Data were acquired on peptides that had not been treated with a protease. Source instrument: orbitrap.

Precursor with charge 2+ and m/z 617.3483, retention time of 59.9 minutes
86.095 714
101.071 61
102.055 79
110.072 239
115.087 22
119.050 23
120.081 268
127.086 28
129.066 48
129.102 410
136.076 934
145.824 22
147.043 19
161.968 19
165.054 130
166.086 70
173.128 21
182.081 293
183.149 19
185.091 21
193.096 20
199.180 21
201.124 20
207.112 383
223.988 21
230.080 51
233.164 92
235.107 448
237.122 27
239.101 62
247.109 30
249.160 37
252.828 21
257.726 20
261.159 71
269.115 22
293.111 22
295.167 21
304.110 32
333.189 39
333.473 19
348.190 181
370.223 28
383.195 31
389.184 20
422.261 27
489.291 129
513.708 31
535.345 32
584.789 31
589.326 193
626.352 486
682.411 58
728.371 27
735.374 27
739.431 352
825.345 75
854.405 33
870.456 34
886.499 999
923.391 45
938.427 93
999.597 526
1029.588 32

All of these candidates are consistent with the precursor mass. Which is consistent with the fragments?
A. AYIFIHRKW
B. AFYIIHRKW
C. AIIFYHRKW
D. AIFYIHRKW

Answer A: AYIFIHRKW. b and y ions that find a matching peak: 10 for A, 6 for B, 4 for C and 6 for D.

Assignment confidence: 99%
Marked peaks:
86.095,immonium L/I
110.072,immonium H
120.081,immonium F
136.076,immonium Y
207.112,a(2)
233.164,IF-CO internal
235.107,b(2)
261.159,IF internal
333.189,y(2)
348.190,b(3)
370.223,y(5)++
422.261,HRK internal
489.291,y(3)
535.345,IHRK internal
626.352,y(4)
739.431,y(5)
886.499,y(6)
999.597,y(7)
1029.588,b(8)